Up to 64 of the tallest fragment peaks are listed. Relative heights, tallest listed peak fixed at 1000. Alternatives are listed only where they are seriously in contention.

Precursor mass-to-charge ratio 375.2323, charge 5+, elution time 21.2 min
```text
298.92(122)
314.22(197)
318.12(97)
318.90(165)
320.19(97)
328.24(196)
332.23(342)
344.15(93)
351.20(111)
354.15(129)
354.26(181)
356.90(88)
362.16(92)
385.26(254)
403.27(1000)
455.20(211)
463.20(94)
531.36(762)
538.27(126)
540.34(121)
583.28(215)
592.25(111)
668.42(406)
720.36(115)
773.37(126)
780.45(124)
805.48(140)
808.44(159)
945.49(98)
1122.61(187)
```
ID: AVLLPKKTESHHKAKGK (prob. 0.90)
Modifications: none | Bonds covered: 6 of 16 | Residues the ladder does not order: A1-K7, T8-S10, K15-K17
Annotated peaks:
314.22 y3-18
328.24 KAK internal
332.23 y3
344.15 SHH-18 internal
362.16 SHH internal
385.26 y4-18
403.27 y4
531.36 y5
668.42 y6
805.48 y7
1122.61 y10

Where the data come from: The sample was taken from Camelus dromedarius. Sample conditions: run type: fraction series; material: supraoptic nucleus; setting: winter; extract: aqueous 2,5-dihydroxybenzoic acid extract, C18 HPLC fraction. The analysis was done without digesting the sample with a protease. Acquisition was done on impact HD.